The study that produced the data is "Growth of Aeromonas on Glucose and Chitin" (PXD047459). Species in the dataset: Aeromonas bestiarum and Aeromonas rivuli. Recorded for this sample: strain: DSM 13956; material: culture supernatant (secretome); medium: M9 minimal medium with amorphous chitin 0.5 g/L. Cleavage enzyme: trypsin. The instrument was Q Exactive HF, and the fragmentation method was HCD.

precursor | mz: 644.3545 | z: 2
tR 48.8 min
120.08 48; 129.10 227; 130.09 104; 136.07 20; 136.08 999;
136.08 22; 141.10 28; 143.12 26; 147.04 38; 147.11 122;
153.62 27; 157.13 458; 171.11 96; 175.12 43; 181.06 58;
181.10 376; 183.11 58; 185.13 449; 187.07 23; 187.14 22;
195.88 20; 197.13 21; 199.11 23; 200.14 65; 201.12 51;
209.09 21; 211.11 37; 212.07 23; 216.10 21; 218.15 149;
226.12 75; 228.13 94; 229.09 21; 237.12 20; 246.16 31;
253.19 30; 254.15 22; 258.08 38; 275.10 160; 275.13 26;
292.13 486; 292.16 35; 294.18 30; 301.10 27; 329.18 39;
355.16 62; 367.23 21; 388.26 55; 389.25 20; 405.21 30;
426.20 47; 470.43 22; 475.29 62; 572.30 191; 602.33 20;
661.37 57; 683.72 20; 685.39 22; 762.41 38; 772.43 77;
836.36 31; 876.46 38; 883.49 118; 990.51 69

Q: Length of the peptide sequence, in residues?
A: 12 residues in total.

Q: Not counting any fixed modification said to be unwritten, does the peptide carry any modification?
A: No, nothing to report.

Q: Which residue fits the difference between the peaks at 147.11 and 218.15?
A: The residue mass of alanine (A) is 71.04, which matches the gap of 71.04.

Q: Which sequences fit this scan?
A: IALNNTWSGIAK
Certainty: near certain, 99%

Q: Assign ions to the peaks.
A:
mz,ion
129.10,y1-18
130.09,y1-17
147.11,y1
157.13,a2
185.13,b2
200.14,y2-18
201.12,y2-17
218.15,y2
329.18,internal SGIA
388.26,y4
475.29,y5
661.37,y6
762.41,y7
876.46,y8
990.51,y9

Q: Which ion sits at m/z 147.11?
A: Assignment for m/z 147.11: y1, i.e. the last residue (K), charge 1+.

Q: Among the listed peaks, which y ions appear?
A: y1, y2, y4, y5, y6, y7, y8 and y9.

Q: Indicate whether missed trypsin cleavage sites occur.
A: Zero.